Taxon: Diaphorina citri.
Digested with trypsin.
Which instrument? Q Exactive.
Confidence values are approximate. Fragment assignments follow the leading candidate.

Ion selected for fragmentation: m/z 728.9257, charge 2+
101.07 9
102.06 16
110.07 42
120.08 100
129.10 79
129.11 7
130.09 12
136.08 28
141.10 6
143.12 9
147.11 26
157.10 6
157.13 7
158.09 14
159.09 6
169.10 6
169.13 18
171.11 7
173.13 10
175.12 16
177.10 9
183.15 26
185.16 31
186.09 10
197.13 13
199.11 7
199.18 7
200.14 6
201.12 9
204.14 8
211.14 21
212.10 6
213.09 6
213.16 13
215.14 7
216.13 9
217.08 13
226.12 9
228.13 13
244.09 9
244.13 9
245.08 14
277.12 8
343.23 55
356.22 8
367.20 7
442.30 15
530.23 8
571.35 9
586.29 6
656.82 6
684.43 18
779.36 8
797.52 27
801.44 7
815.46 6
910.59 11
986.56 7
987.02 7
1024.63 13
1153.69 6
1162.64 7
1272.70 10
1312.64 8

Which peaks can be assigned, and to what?
147.11 is y1; 343.23 is y3; 442.30 is y4; 571.35 is y5; 684.43 is y6; 797.52 is y7; 910.59 is y8; 1024.63 is y9; 1153.69 is y10; 157.10 is b2; 130.09 is y1-NH3; 530.23 is b5-NH3; 129.10 is a2; 169.13 is int. VP-CO; 197.13 is int. VP; 200.14 is int. NL-CO; 228.13 is int. NL; 244.09 is int. EN; 277.12 is int. FE; 356.22 is int. LLE; 102.06 is Imm-E; 120.08 is Imm-F

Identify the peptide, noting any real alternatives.
1) VGFENLLLEVPVK 99%